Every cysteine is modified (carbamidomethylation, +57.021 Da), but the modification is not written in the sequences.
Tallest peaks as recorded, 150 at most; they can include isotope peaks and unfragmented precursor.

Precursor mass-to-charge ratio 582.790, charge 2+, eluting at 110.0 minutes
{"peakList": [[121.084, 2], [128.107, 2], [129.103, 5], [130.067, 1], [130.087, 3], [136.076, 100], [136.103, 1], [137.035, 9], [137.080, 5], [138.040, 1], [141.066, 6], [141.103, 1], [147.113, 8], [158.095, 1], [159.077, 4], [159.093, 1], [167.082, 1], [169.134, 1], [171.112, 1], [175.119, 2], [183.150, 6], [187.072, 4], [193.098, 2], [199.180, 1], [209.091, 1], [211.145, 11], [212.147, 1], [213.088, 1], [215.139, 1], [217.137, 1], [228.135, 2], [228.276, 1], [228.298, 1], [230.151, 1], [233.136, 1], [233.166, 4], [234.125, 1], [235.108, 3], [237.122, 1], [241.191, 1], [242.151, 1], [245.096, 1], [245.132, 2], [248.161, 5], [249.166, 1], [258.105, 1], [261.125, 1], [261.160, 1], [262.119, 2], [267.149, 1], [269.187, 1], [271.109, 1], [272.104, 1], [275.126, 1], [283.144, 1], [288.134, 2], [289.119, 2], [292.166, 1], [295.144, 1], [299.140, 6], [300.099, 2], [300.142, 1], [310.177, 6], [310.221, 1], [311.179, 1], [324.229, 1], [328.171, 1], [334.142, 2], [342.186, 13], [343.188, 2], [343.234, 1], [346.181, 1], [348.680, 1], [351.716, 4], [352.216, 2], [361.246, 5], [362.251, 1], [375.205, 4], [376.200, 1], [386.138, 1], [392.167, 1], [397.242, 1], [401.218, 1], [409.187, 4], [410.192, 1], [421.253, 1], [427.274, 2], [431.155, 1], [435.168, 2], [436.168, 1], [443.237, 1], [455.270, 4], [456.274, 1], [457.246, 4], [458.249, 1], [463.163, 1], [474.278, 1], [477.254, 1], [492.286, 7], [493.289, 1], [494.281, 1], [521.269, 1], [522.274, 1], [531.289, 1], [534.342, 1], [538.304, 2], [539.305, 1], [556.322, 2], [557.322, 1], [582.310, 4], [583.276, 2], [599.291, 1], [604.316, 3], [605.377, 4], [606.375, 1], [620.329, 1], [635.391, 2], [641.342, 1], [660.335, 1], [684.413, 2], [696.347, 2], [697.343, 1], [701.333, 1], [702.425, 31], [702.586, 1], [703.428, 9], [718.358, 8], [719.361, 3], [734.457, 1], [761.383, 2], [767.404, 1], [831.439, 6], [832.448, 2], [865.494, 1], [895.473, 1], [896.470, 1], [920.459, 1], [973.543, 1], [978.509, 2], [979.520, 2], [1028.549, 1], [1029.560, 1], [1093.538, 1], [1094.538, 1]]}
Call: ADFLNFFYK
Probability: 99%
PTMs: none | Elemental formula: C59H77N11O14 | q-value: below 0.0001
Marked peaks:
- y1, 147.113
- y2, 310.177
- y3, 457.246
- y4, 604.316
- y5, 718.358
- y6, 831.439
- y7, 978.509
- y8, 1093.538
- b2, 187.072
- b3, 334.142
- y1-H2O, 129.103
- y1-NH3, 130.087
- y2-H2O, 292.166
- y5-NH3, 701.333
- a2, 159.077
- int(LN), 228.135
- int(FL-CO), 233.166
- int(NF-CO), 234.125
- int(FL), 261.160
- int(NF), 262.119
- int(FF-CO), 267.149
- int(FF), 295.144
- int(FLN), 375.205
- int(NFF), 409.187
- int(FLNF), 522.274
- Y immonium, 136.076
- Y immonium M+1, 137.080
- y2 M+1, 311.179
- int(NFF) M+1, 410.192
- y3 M+1, 458.249
- y5 M+1, 719.361
- y6 M+1, 832.448
- y7 M+1, 979.520
- y8 M+1, 1094.538

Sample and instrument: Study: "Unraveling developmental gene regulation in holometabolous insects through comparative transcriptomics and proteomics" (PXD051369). The sample derives from Bombyx mori. Conditions of this sample: material: whole animal; time: pupa, day 3 post-pupation; stage: pupa. Protease: trypsin. MS2 spectra: HCD, acquired on Orbitrap Exploris 480.